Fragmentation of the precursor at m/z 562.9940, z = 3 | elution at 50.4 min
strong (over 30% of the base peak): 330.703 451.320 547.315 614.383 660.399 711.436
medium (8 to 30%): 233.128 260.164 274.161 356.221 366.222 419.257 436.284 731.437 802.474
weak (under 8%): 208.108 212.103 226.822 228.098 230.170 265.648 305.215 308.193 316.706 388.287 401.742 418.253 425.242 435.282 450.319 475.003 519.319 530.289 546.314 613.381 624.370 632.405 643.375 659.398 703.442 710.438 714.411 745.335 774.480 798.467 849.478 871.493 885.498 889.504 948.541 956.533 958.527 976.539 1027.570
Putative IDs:
1) (tmtpro)-NQLAASSPYK(tmtpro) 99%
PTMs: a TMTpro tag on the N-terminus and a TMTpro tag on K10
Chemical formula: C63[13C]14H125N15[15N]4O22
Calculated mass: 1685.9598 Da
Error: +0.2 ppm
Backbone bonds with an ion: 9 of 9
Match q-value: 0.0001
Order not shown by the fragments: none
Marked peaks:
305.215 → tag ion
356.221 → y3^2+
419.257 → b1
451.320 → y1
519.319 → a2
530.289 → b2-17
547.315 → b2
614.383 → y2
632.405 → a3
643.375 → b3-17
660.399 → b3
703.442 → a4
711.436 → y3
714.411 → b4-17
731.437 → b4
774.480 → a5
798.467 → y4
802.474 → b5
871.493 → b6-18
885.498 → y5
889.504 → b6
948.541 → a7
956.533 → y6
958.527 → b7-18
976.539 → b7
1027.570 → y7

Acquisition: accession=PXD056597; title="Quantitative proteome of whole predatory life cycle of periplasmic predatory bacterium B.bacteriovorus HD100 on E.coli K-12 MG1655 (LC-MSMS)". The sample was sourced from Bdellovibrio bacteriovorus HD100. The sample: strain: HD100 and K-12 MG1655; material: cell pellet; genotype: wild type; medium: Ca/HEPES buffer. For digestion, trypsin was used. The experiment used Orbitrap Fusion Lumos as its mass spectrometer.